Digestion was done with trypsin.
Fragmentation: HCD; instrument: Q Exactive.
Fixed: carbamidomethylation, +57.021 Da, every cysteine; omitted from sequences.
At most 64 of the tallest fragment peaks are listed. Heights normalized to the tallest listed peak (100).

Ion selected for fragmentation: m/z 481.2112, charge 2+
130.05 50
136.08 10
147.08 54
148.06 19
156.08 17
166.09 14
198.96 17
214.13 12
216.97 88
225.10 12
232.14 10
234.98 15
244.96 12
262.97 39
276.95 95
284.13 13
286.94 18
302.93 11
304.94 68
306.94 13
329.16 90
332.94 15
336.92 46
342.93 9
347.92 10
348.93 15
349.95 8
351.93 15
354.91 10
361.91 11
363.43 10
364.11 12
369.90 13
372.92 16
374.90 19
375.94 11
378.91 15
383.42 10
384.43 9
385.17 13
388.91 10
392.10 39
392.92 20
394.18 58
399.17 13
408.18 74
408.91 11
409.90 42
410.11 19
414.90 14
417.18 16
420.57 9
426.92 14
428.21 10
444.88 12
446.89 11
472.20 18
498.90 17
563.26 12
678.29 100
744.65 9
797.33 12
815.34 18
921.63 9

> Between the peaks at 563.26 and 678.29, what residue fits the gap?
A residue mass of 115.03, that of aspartate (D), matches the observed gap of 115.03.

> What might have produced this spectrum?
RGDYADHQ - highly likely, 95%

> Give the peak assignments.
m/z 147.08: y(1)
m/z 284.13: y(2)
m/z 399.17: y(3)
m/z 214.13: b(2)
m/z 329.16: b(3)
m/z 563.26: b(5)
m/z 678.29: b(6)
m/z 815.34: b(7)
m/z 408.18: b(7)²⁺
m/z 130.05: y(1)-NH3
m/z 797.33: b(7)-H2O
m/z 472.20: prec-H2O²⁺
m/z 136.08: imm Y

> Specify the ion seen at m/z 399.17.
The ion observed at m/z 399.17 is y(3). It represents the last 3 residues (DHQ), charge 1+.

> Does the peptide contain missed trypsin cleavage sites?
Missed cleavages: 1; C-terminal to R1.

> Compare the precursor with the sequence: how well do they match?
We calculate m/z 481.2098, so the error is +3.0 ppm.